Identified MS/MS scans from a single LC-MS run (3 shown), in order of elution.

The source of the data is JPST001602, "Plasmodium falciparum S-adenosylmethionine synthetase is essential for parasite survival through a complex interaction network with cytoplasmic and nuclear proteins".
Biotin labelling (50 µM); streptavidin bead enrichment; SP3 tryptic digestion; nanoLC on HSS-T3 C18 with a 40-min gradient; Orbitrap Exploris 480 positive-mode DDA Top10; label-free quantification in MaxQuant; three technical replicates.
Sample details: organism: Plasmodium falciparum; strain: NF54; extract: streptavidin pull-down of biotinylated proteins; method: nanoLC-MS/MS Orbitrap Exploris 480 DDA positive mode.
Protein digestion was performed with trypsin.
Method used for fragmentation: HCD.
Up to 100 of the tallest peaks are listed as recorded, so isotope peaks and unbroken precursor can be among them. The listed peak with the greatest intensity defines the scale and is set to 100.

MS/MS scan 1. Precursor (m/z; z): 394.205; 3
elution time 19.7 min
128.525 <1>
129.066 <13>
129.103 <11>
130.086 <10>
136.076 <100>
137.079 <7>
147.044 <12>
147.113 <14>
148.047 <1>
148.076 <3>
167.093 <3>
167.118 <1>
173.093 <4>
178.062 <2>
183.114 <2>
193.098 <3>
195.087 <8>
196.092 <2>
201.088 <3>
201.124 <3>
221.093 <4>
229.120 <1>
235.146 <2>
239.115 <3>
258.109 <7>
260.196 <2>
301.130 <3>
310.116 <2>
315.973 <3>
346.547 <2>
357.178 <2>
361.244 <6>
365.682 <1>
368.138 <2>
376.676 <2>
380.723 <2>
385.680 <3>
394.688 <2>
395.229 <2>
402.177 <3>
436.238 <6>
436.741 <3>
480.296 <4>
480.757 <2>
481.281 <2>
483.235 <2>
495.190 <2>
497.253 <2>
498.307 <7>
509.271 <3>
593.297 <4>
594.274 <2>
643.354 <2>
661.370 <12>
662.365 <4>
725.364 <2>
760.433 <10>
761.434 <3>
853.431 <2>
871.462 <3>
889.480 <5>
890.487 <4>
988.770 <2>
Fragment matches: internal-GA (129.066); y1-H2O (129.103); y1-NH3 (130.086); Imm-Y (136.076); Imm-Y isotope (137.079); y1 (147.113); internal-AE-CO (173.093); a2 (193.098); internal-AE (201.088); internal-EV-CO (201.124); b2 (221.093); internal-EV (229.120); internal-HT (239.115); internal-GAE (258.109); y2 (260.196); internal-YH (301.130); internal-GAEV (357.178); y3 (361.244); y6++ (380.723); internal-YHT (402.177); y7-H2O++ (436.238); y7-H2O++ isotope (436.741); y4-H2O (480.296); y8++ (480.757); y4-NH3 (481.281); y4 (498.307); y9++ (509.271); y5-H2O (643.354); y5 (661.370); y6 (760.433); y6 isotope (761.434); y7-H2O (871.462); y7 (889.480); y7 isotope (890.487)
Sequences that fit: {"YGAEVYHTLK": "almost certain"}

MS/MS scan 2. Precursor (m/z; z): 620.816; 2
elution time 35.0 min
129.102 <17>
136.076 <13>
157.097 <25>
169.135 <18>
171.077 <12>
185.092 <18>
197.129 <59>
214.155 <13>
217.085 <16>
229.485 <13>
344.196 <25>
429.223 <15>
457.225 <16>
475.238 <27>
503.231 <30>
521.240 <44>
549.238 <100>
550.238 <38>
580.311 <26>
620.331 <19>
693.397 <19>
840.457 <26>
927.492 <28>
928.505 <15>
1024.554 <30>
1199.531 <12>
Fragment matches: Imm-Y (136.076); b2 (217.085); y4 (580.311); y5 (693.397); y6 (840.457); y7 (927.492); y8 (1024.554)
Sequences that fit: {"TDPSFLEYIR": "almost certain"}

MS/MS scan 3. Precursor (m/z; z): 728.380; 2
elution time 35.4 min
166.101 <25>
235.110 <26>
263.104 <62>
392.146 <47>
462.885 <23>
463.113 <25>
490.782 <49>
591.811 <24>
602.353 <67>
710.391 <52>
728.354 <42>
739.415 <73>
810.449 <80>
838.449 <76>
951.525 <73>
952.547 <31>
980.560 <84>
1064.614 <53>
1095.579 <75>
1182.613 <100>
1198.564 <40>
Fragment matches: a2 (235.110); b2 (263.104); b3 (392.146); y6 (710.391); y7 (838.449); y8 (951.525); y9 (1064.614)
Sequences that fit: {"FDELLQTLGTYR": "highly likely"}